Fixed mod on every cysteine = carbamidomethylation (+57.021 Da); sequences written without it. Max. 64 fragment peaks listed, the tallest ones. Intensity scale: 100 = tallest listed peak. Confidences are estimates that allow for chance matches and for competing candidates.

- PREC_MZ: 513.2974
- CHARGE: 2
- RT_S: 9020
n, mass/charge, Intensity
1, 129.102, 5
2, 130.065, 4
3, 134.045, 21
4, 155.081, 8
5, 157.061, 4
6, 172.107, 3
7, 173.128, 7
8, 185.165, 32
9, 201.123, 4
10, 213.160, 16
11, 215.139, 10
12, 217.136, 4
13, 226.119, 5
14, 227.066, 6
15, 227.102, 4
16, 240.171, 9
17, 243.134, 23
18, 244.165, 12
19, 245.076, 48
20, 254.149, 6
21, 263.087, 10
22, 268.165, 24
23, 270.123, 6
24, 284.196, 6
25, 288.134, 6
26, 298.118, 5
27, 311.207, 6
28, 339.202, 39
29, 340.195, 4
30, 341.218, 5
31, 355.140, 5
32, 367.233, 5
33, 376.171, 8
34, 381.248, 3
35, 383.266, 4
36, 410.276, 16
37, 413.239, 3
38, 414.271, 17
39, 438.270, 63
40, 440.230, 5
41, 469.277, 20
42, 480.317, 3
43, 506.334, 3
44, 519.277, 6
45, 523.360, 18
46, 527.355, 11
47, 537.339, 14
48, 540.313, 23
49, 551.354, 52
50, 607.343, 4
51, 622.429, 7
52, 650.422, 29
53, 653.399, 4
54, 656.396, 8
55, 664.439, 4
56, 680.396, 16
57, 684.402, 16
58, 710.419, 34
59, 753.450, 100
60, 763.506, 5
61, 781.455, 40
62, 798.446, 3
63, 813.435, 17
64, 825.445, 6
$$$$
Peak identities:
m/z 134.045: y1+
m/z 185.165: a2+
m/z 213.160: b2+
m/z 245.076: y2-H2O+
m/z 263.087: y2+
m/z 268.165: internal LPG
m/z 284.196: internal IAV
m/z 339.202: internal PGIA
m/z 341.218: internal GIAV
m/z 367.233: b4+
m/z 376.171: y3+
m/z 381.248: internal LPGI
m/z 413.239: internal AVLE
m/z 438.270: internal PGIAV
m/z 480.317: b5+
m/z 523.360: a6+
m/z 551.354: b6+
m/z 622.429: a7+
m/z 650.422: b7+
m/z 763.506: b8+
m/z 813.435: y8+
Hits:
  VLPGIAVLED: 99%
PTMs: none
Theoretical neutral mass: 1024.5805 Da
Mass error: -0.2 ppm
Matched intensity: 45%
Backbone bonds with an ion: 7 of 9
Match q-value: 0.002
Species: Schaalia odontolytica
Observed mass: 1024.580 Da
Order not fixed by the main ion series: V1-L2, P3-G4

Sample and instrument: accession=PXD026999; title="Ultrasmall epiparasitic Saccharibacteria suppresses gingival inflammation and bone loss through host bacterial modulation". Species sampled: Schaalia odontolytica. Cells grown 24 h in BHI; SDS boiling, freeze-thaw and washes to purify cell walls; mutanolysin release of cell wall proteins; FASP trypsin digestion; C18 cleanup; nanoLC-MS/MS on Orbitrap Fusion. Sample conditions: material: cell wall; medium: brain heart infusion (BHI) broth; time: 24 h growth; extract: mutanolysin-released cell wall proteins. The digesting enzyme was trypsin. Which instrument? Orbitrap Fusion.